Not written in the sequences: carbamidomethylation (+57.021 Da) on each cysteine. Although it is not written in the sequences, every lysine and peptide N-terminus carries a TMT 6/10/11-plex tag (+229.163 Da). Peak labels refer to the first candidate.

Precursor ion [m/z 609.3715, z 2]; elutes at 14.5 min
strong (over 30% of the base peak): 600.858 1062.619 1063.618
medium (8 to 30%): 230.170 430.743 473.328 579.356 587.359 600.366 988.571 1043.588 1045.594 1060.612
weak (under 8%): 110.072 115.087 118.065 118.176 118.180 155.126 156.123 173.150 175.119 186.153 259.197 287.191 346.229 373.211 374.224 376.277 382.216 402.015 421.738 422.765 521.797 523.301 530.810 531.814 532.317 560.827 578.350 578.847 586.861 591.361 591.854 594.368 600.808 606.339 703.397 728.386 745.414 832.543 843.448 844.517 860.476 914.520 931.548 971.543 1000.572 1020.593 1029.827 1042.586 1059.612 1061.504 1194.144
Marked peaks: 600.858 parent-NH3^2 | 230.170 cleaved tag | 473.328 y2 | 600.366 parent-H2O^2 | 728.386 b6-NH3 | 745.414 b6 | 287.191 b1 | 373.211 b6^2 | 844.517 y6 | 931.548 y7 | 346.229 a2 | 259.197 a1 | 421.738 b7^2 | 376.277 y1 | 374.224 b2 | 914.520 y7-NH3 | 422.765 y6^2
Likeliest peptide: GSGTGRPK
Certainty: 85%
PTMs: only the fixed ones | Elemental formula: C46[13C]8H94N14[15N]2O15 | Theoretical neutral mass: 1216.7294 Da | Matched intensity: 41% | Backbone bonds with an ion: 4 of 7 | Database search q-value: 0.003

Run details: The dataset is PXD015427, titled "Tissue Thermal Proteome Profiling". The sample was sourced from Rattus norvegicus. Digested with trypsin. Instrument: Q Exactive, HCD.